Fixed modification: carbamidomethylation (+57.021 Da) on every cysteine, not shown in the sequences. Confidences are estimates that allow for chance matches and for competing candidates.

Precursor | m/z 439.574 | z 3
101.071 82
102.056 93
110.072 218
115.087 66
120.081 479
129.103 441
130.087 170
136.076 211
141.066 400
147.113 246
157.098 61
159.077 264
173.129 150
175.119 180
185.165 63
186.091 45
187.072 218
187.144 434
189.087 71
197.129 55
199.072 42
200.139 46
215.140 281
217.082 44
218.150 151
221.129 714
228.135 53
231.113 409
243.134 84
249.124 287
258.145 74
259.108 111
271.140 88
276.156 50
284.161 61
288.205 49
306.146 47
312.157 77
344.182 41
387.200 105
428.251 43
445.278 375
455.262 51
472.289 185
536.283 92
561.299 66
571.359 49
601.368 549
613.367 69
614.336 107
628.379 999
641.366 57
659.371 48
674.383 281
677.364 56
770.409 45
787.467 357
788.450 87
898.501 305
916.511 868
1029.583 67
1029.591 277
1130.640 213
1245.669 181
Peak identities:
147.113  y1 +K
276.156  y2 +E
561.299  y4 +RE
674.383  y5 +L
787.467  y6 +I
916.511  y7 +E
1029.591  y8 +L
1130.640  y9 +T
1245.669  y10 +D
187.072  b2 +AD
129.103  y1-18
130.087  y1-17
258.145  y2-18
898.501  y7-18
614.336  y10-18^2
159.077  a2
344.182  internal TLE
102.056  immonium E
Candidates, best first:
1. ADTLEILREEK - very high, 99%
Calculated monoisotopic mass: 1315.6983 Da
Explained intensity: 35%
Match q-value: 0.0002
Protein match: Metal-dependent hydrolase (HWQ14_18795, A0A7H8UJ68)
Position in protein: 136-146
Protein's organism: Enterobacter cloacae
Neutral mass: 1315.700 Da
Residues the ladder does not order: R8-E9

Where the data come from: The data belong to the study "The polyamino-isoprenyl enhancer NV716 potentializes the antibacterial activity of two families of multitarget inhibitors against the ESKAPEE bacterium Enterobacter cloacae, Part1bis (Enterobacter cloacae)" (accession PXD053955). Organism of origin: Enterobacter cloacae. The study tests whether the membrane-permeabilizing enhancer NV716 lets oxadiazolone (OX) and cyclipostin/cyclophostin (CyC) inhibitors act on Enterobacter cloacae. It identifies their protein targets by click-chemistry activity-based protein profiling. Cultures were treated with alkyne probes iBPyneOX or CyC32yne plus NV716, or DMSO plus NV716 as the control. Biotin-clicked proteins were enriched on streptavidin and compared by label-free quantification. Proteins were digested with trypsin. Recorded on Q Exactive Plus. Charge deconvolution was applied to those fragments whose charge was readable.